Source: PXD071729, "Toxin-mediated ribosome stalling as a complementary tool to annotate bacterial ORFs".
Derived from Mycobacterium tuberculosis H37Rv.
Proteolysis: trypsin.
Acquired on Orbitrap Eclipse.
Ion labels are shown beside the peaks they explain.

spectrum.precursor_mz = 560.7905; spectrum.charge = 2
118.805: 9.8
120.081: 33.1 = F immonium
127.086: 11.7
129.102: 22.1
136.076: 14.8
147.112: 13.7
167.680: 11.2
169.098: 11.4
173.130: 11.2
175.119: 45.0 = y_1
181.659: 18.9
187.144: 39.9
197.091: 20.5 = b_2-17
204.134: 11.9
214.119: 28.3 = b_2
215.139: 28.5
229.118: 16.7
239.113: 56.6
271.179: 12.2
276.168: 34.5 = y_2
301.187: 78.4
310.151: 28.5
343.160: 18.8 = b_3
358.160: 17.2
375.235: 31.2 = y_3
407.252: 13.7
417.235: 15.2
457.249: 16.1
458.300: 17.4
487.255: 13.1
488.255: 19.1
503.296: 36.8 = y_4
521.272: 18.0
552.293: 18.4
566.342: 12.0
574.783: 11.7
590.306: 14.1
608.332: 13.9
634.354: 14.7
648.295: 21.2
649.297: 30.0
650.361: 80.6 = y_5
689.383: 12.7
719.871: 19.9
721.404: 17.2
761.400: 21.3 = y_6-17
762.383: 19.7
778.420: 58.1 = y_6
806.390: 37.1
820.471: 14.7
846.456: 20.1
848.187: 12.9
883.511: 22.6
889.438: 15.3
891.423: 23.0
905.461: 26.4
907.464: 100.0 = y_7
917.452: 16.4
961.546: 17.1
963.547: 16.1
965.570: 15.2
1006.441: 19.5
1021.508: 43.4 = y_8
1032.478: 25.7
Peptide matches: {"VNEQFQVTR": "confident"}
Molecular formula: C48H77N15O16 | Precursor error: -0.7 ppm | Bond coverage: 8 of 8 | Protein: Probable malate:quinone oxidoreductase (mqo, P9WJP5) | Protein positions: 83-91 | Neutral mass: 1119.566 Da